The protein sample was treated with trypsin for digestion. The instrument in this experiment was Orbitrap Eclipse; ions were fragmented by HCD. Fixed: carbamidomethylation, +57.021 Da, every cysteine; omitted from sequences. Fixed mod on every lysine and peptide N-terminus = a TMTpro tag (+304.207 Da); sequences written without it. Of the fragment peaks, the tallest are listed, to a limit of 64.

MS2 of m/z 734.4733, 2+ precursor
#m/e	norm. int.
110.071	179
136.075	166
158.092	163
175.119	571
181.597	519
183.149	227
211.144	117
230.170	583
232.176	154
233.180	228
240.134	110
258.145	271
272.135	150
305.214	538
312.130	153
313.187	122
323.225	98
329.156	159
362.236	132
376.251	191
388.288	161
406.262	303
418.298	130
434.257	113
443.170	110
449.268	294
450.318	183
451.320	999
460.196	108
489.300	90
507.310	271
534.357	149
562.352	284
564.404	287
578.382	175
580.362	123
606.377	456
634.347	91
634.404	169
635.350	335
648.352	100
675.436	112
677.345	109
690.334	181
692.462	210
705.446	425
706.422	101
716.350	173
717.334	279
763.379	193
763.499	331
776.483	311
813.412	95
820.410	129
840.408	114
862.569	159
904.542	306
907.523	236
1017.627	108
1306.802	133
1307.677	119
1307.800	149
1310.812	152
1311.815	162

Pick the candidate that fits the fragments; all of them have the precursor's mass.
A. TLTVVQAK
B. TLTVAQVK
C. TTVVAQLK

Result: C, TTVVAQLK.

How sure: confident
Peak labels: [(305.214, "cleaved tag"), (313.187, "int. AQL"), (406.262, "b1+"), (451.320, "y1+"), (489.300, "b2-H2O+"), (507.310, "b2+"), (564.404, "y2+"), (578.382, "a3+"), (606.377, "b3+"), (675.436, "y3-NH3+"), (692.462, "y3+"), (705.446, "b4+"), (763.499, "y4+"), (776.483, "b5+"), (862.569, "y5+"), (904.542, "b6+"), (1017.627, "b7+")]